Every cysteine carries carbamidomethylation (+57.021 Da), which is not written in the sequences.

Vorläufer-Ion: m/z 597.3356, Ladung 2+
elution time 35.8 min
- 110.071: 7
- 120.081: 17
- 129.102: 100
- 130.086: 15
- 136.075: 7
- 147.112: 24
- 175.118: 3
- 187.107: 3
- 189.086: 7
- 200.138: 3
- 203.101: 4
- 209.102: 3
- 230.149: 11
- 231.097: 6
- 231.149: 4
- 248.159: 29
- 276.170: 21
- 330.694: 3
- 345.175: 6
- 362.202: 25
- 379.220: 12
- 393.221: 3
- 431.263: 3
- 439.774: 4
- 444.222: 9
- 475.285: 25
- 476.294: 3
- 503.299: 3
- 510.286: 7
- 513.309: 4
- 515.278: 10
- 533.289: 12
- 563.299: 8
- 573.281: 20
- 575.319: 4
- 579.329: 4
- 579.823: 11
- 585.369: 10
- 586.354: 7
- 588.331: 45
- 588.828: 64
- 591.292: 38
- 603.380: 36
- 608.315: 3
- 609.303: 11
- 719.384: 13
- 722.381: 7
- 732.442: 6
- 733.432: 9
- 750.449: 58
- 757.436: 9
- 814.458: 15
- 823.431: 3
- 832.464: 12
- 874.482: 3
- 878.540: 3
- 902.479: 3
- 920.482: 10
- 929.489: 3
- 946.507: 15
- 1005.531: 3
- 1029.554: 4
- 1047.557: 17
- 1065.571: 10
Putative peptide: [Gln->pyro-Glu]-QGFKFKLNTK
Confidence: 99%
Modified residues: cyclisation to pyroglutamate on the N-terminus
Precursor error: -3.2 ppm
Backbone bonds with an ion: 8 of 9
From protein: Dihydrolipoyl dehydrogenase, mitochondrial (DLD, P09622)
Residues: 268-277
Taxon: Homo sapiens
Measured neutral mass: 1192.657 Da
Stretches of unproven order: Q1-G2
Marked peaks:
- 110.071: 7 (?)
- 120.081: 17 (imm F)
- 129.102: 100 (y1-H2O)
- 130.086: 15 (y1-NH3)
- 136.075: 7 (?)
- 147.112: 24 (y1)
- 175.118: 3 (?)
- 187.107: 3 (?)
- 189.086: 7 (?)
- 200.138: 3 (?)
- 203.101: 4 (?)
- 209.102: 3 (?)
- 230.149: 11 (y2-H2O)
- 231.097: 6 (?)
- 231.149: 4 (?)
- 248.159: 29 (y2)
- 276.170: 21 (int(FK))
- 330.694: 3 (?)
- 345.175: 6 (y3-NH3)
- 362.202: 25 (y3)
- 379.220: 12 (?)
- 393.221: 3 (?)
- 431.263: 3 (y7-NH3^2)
- 439.774: 4 (y7^2)
- 444.222: 9 (b4)
- 475.285: 25 (y4)
- 476.294: 3 (?)
- 503.299: 3 (int(FKLN))
- 510.286: 7 (?)
- 513.309: 4 (y8^2)
- 515.278: 10 (b9-H2O^2)
- 533.289: 12 (?)
- 563.299: 8 (?)
- 573.281: 20 (b5-H2O)
- 575.319: 4 (?)
- 579.329: 4 (?)
- 579.823: 11 (?)
- 585.369: 10 (y5-H2O)
- 586.354: 7 (y5-NH3)
- 588.331: 45 (parent-H2O^2)
- 588.828: 64 (parent-H2O^2 13C)
- 591.292: 38 (b5)
- 603.380: 36 (y5)
- 608.315: 3 (?)
- 609.303: 11 (?)
- 719.384: 13 (b6)
- 722.381: 7 (?)
- 732.442: 6 (y6-H2O)
- 733.432: 9 (?)
- 750.449: 58 (y6)
- 757.436: 9 (?)
- 814.458: 15 (b7-H2O)
- 823.431: 3 (?)
- 832.464: 12 (b7)
- 874.482: 3 (?)
- 878.540: 3 (y7)
- 902.479: 3 (?)
- 920.482: 10 (?)
- 929.489: 3 (b8-NH3)
- 946.507: 15 (b8)
- 1005.531: 3 (?)
- 1029.554: 4 (b9-H2O)
- 1047.557: 17 (b9)
- 1065.571: 10 (?)

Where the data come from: The sample was obtained from Homo sapiens. Digestion of the proteins employed trypsin. The fragments were produced by HCD.